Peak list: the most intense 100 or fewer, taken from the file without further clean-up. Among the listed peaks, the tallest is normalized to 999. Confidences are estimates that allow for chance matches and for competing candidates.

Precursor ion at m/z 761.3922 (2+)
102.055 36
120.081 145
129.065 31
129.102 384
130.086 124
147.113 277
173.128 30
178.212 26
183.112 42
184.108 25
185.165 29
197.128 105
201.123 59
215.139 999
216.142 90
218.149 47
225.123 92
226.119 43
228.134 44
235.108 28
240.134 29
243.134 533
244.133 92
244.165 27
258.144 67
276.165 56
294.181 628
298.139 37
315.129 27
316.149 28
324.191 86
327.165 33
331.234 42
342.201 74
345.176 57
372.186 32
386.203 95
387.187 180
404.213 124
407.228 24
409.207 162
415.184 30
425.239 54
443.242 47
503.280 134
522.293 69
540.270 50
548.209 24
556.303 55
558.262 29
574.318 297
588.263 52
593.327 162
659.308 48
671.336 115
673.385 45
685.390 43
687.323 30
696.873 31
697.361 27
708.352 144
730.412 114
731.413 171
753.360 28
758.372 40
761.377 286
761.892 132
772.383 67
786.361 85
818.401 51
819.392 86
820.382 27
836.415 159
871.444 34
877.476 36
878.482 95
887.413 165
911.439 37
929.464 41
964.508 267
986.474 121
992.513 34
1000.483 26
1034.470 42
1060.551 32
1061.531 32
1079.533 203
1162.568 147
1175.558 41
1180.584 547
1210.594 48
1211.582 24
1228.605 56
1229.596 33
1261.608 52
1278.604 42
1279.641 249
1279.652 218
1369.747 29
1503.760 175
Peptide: EIVTDKQDALDFK [high]
Monoisotopic mass: 1520.7722 Da
Precursor error: -1.6 ppm
Intensity explained: 61%
Backbone bonds with an ion: 12 of 12
Residues the ladder does not order: none
Marked peaks:
- y1, 147.113
- y2, 294.181
- y3, 409.207
- y4, 522.293
- y5, 593.327
- y6, 708.352
- y7, 836.415
- y8, 964.508
- y9, 1079.533
- y9++, 540.270
- y10, 1180.584
- y11, 1279.652
- y12++, 696.873
- b2, 243.134
- b3, 342.201
- b8, 929.464
- b9, 1000.483
- b11, 1228.605
- y1-H2O, 129.102
- y1-NH3, 130.086
- y7-H2O, 818.401
- y7-NH3, 819.392
- y9-H2O, 1061.531
- y10-H2O, 1162.568
- b2-H2O, 225.123
- b3-H2O, 324.191
- b4-H2O, 425.239
- b8-H2O, 911.439
- b11-H2O, 1210.594
- b11-NH3, 1211.582
- a1, 102.055
- a2, 215.139
- int. VT-CO, 173.128
- int. VT-H2O, 183.112
- int. VT, 201.123
- int. VTD-H2O, 298.139
- int. QDA, 315.129
- int. VTD, 316.149
- int. TDK-H2O, 327.165
- int. TDK, 345.176
- int. DKQ, 372.186
- int. DALD, 415.184
- immonium F, 120.081
- a2 iso1, 216.142

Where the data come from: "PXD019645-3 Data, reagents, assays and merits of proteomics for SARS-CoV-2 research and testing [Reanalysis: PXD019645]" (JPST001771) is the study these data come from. The sample: material: cells. Cleavage enzyme: trypsin. The measurements were made on Orbitrap Fusion Lumos.